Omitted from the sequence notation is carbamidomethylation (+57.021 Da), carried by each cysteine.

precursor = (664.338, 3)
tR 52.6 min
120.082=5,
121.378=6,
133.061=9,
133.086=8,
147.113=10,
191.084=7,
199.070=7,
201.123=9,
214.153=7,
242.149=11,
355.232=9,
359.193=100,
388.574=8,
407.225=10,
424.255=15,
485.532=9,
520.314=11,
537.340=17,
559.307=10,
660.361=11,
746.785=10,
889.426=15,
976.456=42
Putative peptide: QIISILESMSNDTSLPDK 90%
Molecular formula: C84H143N21O32S
Theoretical neutral mass: 1989.9929 Da
Explained intensity: 74%
Bond coverage: 8 of 17
Taxon: Homo sapiens
Observed mass: 1989.992 Da
Order not fixed by the main ion series: Q1-I2, S4-M9, N11-D12, S14-L15, P16-D17
Peak assignments:
359.193 y3
976.456 y9
537.340 b5-H2O
424.255 b4-H2O
889.426 y8
660.361 y6
242.149 b2
559.307 y5
147.113 y1
355.232 b3
201.123 int. IS
214.153 a2

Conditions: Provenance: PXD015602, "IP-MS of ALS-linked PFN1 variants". The biological material was derived from Homo sapiens. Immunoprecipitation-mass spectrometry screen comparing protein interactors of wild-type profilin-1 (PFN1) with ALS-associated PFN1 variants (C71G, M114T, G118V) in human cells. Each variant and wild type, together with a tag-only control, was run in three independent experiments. Sample conditions: extract: immunoprecipitation of PFN1. Protease: trypsin. The fragmentation method was HCD, and the measurements were made on Q Exactive.